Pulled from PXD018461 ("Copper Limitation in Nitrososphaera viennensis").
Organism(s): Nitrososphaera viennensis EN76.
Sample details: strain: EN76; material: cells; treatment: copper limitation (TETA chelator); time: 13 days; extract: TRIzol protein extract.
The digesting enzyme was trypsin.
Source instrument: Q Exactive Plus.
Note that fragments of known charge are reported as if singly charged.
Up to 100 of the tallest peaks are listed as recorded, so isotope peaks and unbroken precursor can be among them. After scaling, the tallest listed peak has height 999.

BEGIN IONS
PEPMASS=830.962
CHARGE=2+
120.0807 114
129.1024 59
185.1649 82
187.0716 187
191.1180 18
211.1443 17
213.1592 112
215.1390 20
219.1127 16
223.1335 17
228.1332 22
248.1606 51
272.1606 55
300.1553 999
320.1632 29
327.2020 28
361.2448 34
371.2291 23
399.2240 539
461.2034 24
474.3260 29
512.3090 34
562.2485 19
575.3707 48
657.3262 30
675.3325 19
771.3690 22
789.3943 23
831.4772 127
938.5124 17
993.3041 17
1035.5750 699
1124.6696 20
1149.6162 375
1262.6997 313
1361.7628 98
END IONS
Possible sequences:
#1 DAIVLNPFSETLLTK (0.99)
PTMs: none
Theoretical neutral mass: 1659.9083 Da
Matched intensity: 92%
Backbone bonds with an ion: 10 of 14
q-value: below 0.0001
Protein: 16S rRNA aminocarboxypropyltransferase (NVIE_001420, A0A060HG33)
Order not shown by the fragments: D1-A2, F8-E10, T14-K15
Interpreted peaks: F immonium = 120.0807; y1-H2O = 129.1024; internal IV-CO = 185.1649; b2 = 187.0716; internal IV = 213.1592; internal TL = 215.1390; internal LN = 228.1332; y2 = 248.1606; a3 = 272.1606; b3 = 300.1553; internal VLN = 327.2020; y3 = 361.2448; a4 = 371.2291; b4 = 399.2240; internal PFSE = 461.2034; y4 = 474.3260; b5 = 512.3090; internal PFSET = 562.2485; y5 = 575.3707; internal PFSETL = 675.3325; y8 = 938.5124; y9 = 1035.5750; y10 = 1149.6162; y11 = 1262.6997; y12 = 1361.7628